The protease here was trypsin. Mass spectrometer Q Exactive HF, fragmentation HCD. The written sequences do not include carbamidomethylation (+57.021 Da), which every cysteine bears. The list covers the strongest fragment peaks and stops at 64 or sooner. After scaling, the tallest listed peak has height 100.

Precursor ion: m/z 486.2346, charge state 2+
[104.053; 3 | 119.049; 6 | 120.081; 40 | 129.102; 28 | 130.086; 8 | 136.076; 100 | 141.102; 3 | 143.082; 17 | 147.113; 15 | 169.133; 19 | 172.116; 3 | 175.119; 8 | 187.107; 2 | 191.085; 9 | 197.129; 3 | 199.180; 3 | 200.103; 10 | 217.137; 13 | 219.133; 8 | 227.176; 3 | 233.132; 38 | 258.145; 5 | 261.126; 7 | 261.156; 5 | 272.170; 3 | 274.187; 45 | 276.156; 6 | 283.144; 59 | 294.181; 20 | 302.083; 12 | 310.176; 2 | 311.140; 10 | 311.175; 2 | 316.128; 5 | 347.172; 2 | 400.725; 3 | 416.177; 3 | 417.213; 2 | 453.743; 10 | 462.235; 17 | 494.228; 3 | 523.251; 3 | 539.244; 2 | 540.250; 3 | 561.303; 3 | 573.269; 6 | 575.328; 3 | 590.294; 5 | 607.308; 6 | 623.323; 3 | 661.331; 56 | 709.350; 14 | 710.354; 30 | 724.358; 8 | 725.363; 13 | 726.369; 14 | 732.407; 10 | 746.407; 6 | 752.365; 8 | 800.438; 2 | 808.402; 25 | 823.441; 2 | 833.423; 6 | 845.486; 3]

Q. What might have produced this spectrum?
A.
1. YFAQWEK | very high

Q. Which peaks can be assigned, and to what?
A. {"y1": 147.11, "y2": 276.16, "y3": 462.24, "y4": 590.29, "y5": 661.33, "y6": 808.40, "b2": 311.14, "y1-18": 129.10, "y1-17": 130.09, "y2-18": 258.15, "y4-17": 573.27, "a2": 283.14, "int(AQ)": 200.10, "int(WE)": 316.13, "int(FAQ)": 347.17, "imm F": 120.08, "imm Y": 136.08}